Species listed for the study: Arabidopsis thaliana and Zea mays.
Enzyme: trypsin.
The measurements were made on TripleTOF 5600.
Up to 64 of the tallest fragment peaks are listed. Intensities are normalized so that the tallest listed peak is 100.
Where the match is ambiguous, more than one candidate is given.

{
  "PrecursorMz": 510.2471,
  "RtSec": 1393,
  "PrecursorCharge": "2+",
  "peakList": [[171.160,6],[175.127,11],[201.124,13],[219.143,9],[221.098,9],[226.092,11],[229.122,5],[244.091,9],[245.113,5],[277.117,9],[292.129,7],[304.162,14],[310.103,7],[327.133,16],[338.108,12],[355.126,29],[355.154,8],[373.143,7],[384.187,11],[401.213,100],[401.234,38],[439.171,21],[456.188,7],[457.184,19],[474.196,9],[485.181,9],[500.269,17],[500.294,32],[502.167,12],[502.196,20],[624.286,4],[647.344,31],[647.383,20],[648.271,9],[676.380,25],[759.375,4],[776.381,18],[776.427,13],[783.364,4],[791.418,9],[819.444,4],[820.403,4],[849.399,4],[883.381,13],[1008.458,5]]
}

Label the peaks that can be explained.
{"244.09": "b2", "277.12": "internal-EF", "304.16": "y2", "355.13": "b3-H2O", "373.14": "b3", "384.19": "y3-NH3", "401.21": "y3", "500.29": "y4", "502.20": "b4-H2O", "647.34": "y5", "759.38": "y6-NH3", "776.38": "y6"}

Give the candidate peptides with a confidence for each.
ENEFVPER 0.99

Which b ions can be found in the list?
b2 and b3.

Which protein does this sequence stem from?
indole-2-monooxygenase (CYP71C4, Q43257, Zea mays), residues 445 to 452; number of other genes with the same peptide: 3.

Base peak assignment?
The signal at m/z 401.213 is annotated y3: the last 3 residues (PER), charge 1+.